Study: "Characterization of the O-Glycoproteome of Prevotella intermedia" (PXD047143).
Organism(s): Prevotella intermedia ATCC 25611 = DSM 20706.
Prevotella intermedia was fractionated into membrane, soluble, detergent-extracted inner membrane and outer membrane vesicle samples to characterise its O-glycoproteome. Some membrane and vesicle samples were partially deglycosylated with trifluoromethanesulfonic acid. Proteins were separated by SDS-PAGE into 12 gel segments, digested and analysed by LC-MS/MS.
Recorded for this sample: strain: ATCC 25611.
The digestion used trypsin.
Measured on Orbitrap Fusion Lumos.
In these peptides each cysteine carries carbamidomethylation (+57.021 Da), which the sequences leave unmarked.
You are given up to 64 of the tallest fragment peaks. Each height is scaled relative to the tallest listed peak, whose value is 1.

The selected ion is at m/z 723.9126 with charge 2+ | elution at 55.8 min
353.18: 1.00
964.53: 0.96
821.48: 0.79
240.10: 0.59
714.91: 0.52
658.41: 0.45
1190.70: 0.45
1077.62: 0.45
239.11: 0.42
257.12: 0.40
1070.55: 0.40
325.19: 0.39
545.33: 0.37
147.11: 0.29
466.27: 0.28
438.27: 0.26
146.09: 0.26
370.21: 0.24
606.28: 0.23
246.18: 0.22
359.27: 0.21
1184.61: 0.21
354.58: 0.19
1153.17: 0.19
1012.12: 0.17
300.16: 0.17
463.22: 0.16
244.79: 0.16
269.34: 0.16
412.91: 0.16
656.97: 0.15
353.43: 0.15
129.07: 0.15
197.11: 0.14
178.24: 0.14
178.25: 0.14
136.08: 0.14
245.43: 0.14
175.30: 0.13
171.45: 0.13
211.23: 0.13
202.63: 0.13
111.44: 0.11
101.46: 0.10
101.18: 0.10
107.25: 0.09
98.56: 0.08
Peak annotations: Imm-Y (136.08), y1+ (147.11), b2-H2O+ (239.11), b2-NH3+ (240.10), y2+ (246.18), b2+ (257.12), IAD internal (300.16), b3-NH3+ (353.18), y3+ (359.27), b3+ (370.21), YIAD internal (463.22), b4-NH3+ (466.27), y5+ (545.33), y6+ (658.41), parent-H2O++ (714.91), y7+ (821.48), y8+ (964.53), b9-H2O+ (1070.55), y9+ (1077.62), b10-NH3+ (1184.61), y10+ (1190.70)
Plausible peptides: {"QQLIE[Methyl]YIADLVK": "90%"}
Mods: methylation on E5
Formula: C67H111N15O20
Precursor mass error: -1.6 ppm
Cleavages seen: 9 of 11
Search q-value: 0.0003
Order taken from the database: A8-D9